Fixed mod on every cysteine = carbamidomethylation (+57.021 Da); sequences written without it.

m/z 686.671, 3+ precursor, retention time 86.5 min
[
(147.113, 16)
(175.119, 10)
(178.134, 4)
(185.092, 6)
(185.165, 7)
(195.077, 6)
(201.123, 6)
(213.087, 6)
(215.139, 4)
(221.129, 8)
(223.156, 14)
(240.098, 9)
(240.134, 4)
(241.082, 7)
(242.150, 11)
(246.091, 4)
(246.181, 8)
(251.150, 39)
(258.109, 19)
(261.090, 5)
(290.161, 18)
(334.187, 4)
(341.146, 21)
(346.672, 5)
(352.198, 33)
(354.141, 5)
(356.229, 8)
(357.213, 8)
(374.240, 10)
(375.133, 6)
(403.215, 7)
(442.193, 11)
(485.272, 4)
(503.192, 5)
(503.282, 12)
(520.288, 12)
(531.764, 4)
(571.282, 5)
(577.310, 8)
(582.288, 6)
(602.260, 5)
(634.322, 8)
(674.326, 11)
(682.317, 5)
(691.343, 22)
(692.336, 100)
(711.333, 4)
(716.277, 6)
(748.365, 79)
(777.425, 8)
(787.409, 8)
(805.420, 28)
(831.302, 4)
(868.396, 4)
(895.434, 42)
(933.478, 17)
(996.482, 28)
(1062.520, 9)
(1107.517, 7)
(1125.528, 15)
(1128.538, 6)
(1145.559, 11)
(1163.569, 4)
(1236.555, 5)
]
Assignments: 147.113 -> y1 +K; 246.181 -> y2 +V; 374.240 -> y3 +Q; 503.282 -> y4 +E; 634.322 -> y5 +M; 691.343 -> y6 +G; 748.365 -> y7 +G; 895.434 -> y8 +F; 996.482 -> y9 +T; 1125.528 -> y10 +E; 251.150 -> b2 +HL; 352.198 -> b3 +T; 520.288 -> b5 +PA; 577.310 -> b6 +G; 692.336 -> b7 +D; 346.672 -> b7^2+; 805.420 -> b8 +L; 403.215 -> b8^2+; 933.478 -> b9 +Q; 1062.520 -> b10 +E; 531.764 -> b10^2+; 1163.569 -> b11 +T; 582.288 -> b11^2+; 356.229 -> y3-H2O; 357.213 -> y3-NH3; 485.272 -> y4-H2O; 1107.517 -> y10-H2O; 1236.555 -> y11-NH3; 334.187 -> b3-H2O; 674.326 -> b7-H2O; 787.409 -> b8-H2O; 1145.559 -> b11-H2O; 223.156 -> a2; 777.425 -> a8; 215.139 -> LT internal; 240.098 -> QE-H2O internal; 242.150 -> LQ internal; 246.091 -> GGM internal; 258.109 -> QE internal; 261.090 -> ME internal; 341.146 -> PAGD internal; 375.133 -> GGME internal
Leading candidate: HLTPAGDLQETFGGMEQVK [99%]
Mods: none
Calculated monoisotopic mass: 2056.9888 Da
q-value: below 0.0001
Protein's organism: Dicentrarchus labrax
Stretches of unproven order: H1-L2, P4-A5

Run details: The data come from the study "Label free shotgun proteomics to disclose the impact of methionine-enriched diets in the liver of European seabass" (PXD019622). The sample material stems from Dicentrarchus labrax. Liver protein extracted in urea/thiourea/CHAPS, 2-D cleanup, SP3 preparation, Trypsin/LysC digestion; nanoLC on 50 cm C18 EASY-Spray column coupled to Q Exactive, positive DDA top-10 HCD; TOP3 precursor-intensity label-free quantification. Sample details: material: liver; time: 85 days of feeding. Proteins were cut into peptides with trypsin. Source instrument: Q Exactive.